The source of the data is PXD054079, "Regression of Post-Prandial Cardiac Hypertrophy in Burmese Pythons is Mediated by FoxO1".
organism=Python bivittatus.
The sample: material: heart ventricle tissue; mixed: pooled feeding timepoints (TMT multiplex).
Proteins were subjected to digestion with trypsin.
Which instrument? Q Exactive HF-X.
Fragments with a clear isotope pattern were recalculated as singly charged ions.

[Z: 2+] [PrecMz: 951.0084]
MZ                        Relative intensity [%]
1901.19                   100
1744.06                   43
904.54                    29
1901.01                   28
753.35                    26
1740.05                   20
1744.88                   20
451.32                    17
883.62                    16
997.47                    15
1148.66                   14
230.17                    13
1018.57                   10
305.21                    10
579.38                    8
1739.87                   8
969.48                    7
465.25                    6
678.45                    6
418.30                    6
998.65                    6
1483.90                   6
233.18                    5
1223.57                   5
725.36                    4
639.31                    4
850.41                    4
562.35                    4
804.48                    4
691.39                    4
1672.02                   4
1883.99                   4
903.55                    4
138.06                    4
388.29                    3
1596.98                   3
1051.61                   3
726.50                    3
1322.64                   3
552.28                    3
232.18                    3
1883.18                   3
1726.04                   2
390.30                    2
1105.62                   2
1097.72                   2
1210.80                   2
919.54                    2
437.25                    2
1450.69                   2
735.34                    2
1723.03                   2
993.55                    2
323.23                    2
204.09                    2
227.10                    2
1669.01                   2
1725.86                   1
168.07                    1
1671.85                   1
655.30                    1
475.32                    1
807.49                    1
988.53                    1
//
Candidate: (+304.21)-C(+57.02)SSNPFPEVQK(+304.21)
Reliability: confident
Modified residues: a TMTpro tag on the N-terminus, carbamidomethylation on C1 and a TMTpro tag on K11; Monoisotopic mass: 1900.0010 Da; Share of listed intensity explained: 39%; Backbone bonds with an ion: 10 of 10; Source protein: Sorbin and SH3 domain-containing protein 2 isoform X1 (SORBS2, A0A9F5MUI1); Order taken from the database: none
Ions assigned: {"y1": 451.32, "y2": 579.38, "y3": 678.45, "y4": 807.49, "y5": 904.54, "y6": 1051.61, "y7": 1148.66, "b1": 465.25, "b2": 552.28, "b3": 639.31, "b4": 753.35, "b5": 850.41, "b6": 997.47, "b8": 1223.57, "b9": 1322.64, "b10": 1450.69, "y2-17": 562.35, "b4-18": 735.34, "a1": 437.25, "a4": 725.36, "a6": 969.48, "prec": 1901.01, "intact tag": 305.21}